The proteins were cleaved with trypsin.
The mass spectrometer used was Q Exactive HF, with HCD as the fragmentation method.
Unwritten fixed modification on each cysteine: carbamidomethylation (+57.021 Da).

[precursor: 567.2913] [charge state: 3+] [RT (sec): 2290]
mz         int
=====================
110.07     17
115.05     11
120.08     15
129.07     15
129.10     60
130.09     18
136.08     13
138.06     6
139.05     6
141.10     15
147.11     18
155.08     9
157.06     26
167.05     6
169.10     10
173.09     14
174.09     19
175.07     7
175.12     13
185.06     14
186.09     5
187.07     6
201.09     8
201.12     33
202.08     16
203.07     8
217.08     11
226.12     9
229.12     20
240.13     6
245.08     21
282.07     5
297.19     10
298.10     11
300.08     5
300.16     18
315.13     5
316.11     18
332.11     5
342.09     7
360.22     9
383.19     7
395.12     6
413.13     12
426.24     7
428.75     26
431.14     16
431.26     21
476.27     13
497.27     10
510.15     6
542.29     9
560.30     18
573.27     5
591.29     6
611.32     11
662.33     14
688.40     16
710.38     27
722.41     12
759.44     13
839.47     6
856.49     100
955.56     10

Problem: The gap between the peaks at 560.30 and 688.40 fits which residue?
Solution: The match is lysine (K): gap 128.10, residue mass 128.09.

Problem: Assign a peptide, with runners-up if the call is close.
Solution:
#1 NSDEADLVPAKEANVK - high, 99%

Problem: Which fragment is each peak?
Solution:
y1	147.11
y3	360.22
y4	431.26
y5	560.30
y6	688.40
y7	759.44
y8	856.49
y8^2	428.75
y9	955.56
b2	202.08
y1-H2O	129.10
y1-NH3	130.09
y5-H2O	542.29
y8-NH3	839.47
b2-NH3	185.06
b3-NH3	300.08
a2	174.09
int. PAK	297.19
int. DEA-H2O	298.10
int. ADL	300.16
int. EAN	315.13
int. DEA	316.11
int. SDE	332.11
int. PAKE	426.24
int. DEAD	431.14
int. PAKEA	497.27
int. PAKEAN	611.32